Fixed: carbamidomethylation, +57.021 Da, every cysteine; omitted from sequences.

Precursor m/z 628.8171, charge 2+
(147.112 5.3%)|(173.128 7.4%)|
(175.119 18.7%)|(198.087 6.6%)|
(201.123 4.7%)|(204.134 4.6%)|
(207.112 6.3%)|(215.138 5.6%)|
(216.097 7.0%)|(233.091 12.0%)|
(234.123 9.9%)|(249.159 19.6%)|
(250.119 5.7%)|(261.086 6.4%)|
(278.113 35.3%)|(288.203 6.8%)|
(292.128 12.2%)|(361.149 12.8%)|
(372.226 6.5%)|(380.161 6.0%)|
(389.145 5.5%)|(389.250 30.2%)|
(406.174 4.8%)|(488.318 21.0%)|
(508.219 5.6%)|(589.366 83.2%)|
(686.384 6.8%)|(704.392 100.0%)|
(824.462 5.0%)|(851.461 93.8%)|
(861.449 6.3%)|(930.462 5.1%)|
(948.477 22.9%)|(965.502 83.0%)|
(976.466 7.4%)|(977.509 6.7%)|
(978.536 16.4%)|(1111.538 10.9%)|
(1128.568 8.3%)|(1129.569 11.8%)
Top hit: GAYNFDTVTLR, 99%
Mods: none; Elemental formula: C56H85N15O18; Theoretical neutral mass: 1255.6197 Da; Share of listed intensity explained: 78%; Bonds covered: 9 of 10; Source protein: Peptide ABC transporter substrate-binding protein (B9G79_16565, A0A1Z3NDN3); Position in protein: 171-181; Species: Bdellovibrio bacteriovorus; Observed mass: 1255.620 Da; Stretches of unproven order: G1-A2
Fragment matches:
175.119 → y1
288.203 → y2
389.250 → y3
488.318 → y4
589.366 → y5
704.392 → y6
851.461 → y7
965.502 → y8
1128.568 → y9
292.128 → b3
406.174 → b4
372.226 → y3-NH3
686.384 → y6-H2O
948.477 → y8-NH3
1111.538 → y9-NH3
389.145 → b4-NH3
173.128 → TV-CO internal
201.123 → TV internal
215.138 → TL internal
250.119 → YN-CO internal
278.113 → YN internal

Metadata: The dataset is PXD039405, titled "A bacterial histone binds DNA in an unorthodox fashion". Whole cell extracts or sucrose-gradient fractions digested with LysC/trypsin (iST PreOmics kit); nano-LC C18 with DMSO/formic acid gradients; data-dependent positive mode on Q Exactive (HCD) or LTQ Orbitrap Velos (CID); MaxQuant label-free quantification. Sample conditions: organism: Bdellovibrio bacteriovorus; material: cells; extract: whole cell extract; method: Q Exactive, HCD, 120 min gradient. Peptides were produced with trypsin as the protease. Fragmentation was done with HCD.